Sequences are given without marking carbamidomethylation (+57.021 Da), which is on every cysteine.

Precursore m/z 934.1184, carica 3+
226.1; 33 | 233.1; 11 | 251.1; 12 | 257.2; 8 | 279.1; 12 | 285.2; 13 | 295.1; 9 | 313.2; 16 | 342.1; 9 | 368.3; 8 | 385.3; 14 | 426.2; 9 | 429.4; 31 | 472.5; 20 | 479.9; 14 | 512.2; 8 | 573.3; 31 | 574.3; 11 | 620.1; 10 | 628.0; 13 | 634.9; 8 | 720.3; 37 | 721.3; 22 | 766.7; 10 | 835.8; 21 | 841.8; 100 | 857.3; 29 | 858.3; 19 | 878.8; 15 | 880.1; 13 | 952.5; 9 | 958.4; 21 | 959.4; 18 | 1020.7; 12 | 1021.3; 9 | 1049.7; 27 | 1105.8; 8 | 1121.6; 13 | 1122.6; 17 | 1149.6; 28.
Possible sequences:
1. YDPQSLGHFGLSTEFYTHFTSPIR	99%
Modified residues: none | Elemental formula: C130H182N32O38 | Calculated mass: 2799.3293 Da | Explained intensity: 66% | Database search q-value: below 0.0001 | Precursor neutral mass: 2799.333 Da | Residues whose order the peaks leave open: P3-Q4, S5-G7, G10-F15, T20-S21, P22-R24
Fragment ions: y3+ at 385.3, y5+ at 573.3, y6+ at 720.3, y7+ at 857.3, y7++ at 429.4, y8+ at 958.4, y8++ at 479.9, y9+ at 1121.6, y15++ at 878.8, y16++ at 952.5, y17++ at 1020.7, y20++ at 1149.6, y22+++ at 841.8, y23+++ at 880.1, b2+ at 279.1, y3-NH3+ at 368.3, a2+ at 251.1, y10++ or y16+++ at 634.9, b14++ or y20+++ at 766.7, y19++ or b19-H2O++ at 1105.8, y5+ iso1 at 574.3, y6+ iso1 at 721.3, y7+ iso1 at 858.3

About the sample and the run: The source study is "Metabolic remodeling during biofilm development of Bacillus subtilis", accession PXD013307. Sample organism: Bacillus subtilis subsp. subtilis NCIB 3610 = ATCC 6051 = DSM 10. The sample: strain: NCIB 3610; material: pellicle biofilm cells; time: 28 h. For digestion, trypsin was used. Peptides were fragmented with HCD. Fragments were measured at unit resolution, so match them within 0.5 m/z.